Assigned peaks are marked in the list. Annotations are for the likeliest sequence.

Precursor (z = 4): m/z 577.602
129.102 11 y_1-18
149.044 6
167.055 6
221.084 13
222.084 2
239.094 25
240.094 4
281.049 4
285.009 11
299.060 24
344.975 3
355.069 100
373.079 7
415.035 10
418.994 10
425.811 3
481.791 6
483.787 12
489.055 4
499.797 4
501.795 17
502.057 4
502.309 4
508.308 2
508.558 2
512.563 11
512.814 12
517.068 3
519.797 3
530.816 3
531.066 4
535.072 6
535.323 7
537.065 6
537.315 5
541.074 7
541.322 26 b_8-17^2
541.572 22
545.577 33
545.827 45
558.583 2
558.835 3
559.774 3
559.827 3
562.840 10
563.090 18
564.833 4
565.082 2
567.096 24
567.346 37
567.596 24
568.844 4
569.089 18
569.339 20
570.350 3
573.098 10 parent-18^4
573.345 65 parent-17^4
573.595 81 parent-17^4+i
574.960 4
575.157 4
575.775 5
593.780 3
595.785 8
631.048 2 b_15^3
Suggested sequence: RLRRQPKYPRKSAPRRNK
Confidence: 60%

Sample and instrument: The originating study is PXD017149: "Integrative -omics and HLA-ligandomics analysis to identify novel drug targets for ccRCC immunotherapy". Source organism: Homo sapiens. Sample details: material: tumor tissue; clinical group: clear cell renal cell carcinoma; extract: HLA class II peptides (Tü39 and L243 immunoprecipitation). The peptides were not produced by a protease digestion step. Acquired on LTQ Orbitrap with HCD.